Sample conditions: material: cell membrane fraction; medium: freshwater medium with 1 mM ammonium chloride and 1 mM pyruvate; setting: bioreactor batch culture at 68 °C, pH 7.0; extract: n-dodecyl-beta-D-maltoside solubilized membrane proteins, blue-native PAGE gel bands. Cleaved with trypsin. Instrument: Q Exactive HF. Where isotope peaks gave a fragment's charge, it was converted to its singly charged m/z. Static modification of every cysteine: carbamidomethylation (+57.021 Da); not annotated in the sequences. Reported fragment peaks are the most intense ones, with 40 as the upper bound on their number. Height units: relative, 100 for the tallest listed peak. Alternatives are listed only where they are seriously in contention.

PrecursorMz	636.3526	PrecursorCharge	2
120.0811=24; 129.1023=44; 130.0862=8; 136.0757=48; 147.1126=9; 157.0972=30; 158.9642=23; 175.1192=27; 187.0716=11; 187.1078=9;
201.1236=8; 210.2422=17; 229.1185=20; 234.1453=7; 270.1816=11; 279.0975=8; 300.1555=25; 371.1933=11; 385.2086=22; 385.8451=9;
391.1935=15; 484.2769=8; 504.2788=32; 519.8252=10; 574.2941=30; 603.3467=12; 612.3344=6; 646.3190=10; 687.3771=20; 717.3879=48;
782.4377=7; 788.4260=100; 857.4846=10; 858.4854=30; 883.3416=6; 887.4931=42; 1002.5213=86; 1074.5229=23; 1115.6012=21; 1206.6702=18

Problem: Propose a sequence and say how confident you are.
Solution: GVIDVANVISER
Est. probability: 0.99

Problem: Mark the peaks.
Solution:
- a2, 129.1023
- b2, 157.0972
- y1, 175.1192
- int. IS, 201.1236
- int. ID, 229.1185
- b3, 270.1816
- b4, 385.2086
- y3, 391.1935
- b5, 484.2769
- y4, 504.2788
- y5, 603.3467
- y6, 717.3879
- y7, 788.4260
- y8, 887.4931
- y9, 1002.5213
- y10, 1115.6012

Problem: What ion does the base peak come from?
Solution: Peak m/z 788.4260 -> y7: the last 7 residues (ANVISER), charge 1+.

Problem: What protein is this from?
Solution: NAD-dependent alcohol dehydrogenase (NCAV_0963, A0A2K5AR60), residues 327 to 338.

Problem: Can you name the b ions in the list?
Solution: b2, b3, b4 and b5.

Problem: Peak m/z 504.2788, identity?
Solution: m/z 504.2788 represents y4, namely the last 4 residues (ISER), charge 1+.